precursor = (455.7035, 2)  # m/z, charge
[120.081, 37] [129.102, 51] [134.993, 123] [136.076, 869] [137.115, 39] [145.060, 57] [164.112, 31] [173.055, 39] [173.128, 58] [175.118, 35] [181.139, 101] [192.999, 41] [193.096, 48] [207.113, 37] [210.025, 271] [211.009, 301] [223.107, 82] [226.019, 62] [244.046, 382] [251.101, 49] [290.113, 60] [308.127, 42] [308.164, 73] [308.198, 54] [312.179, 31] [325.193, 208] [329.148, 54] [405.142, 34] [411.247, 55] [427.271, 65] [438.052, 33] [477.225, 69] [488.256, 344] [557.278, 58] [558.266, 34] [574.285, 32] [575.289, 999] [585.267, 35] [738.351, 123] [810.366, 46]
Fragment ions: 181.139 (y1); 325.193 (y3); 488.256 (y4); 575.289 (y5); 738.351 (y6); 173.055 (b2); 164.112 (y1-NH3); 308.164 (y3-NH3); 557.278 (y5-H2O); 558.266 (y5-NH3); 405.142 (b4-H2O); 145.060 (a2); 308.127 (a3); 223.107 (int. YS-CO); 251.101 (int. YS); 136.076 (imm(Y))
Putative peptide: DGYSYGSR(+6.02)
How sure: 99%
Modified residues: a heavy SILAC label on R8; Molecular formula: C32[13C]6H53N11O15; Calculated mass: 909.3924 Da; Matched intensity: 61%; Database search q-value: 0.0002; Protein: Serine/arginine-rich splicing factor 6 (SRSF6, Q13247); Residues: 78-85; Taxon: Homo sapiens; Measured neutral mass: 909.392 Da

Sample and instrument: The sample originates from Homo sapiens. Sample conditions: strain: HEK293T; material: cells; extract: FLAG pull-down of PP7-tagged RNA. Proteins were proteolysed with trypsin. Peptides were fragmented with HCD and the spectra were recorded on Orbitrap Fusion.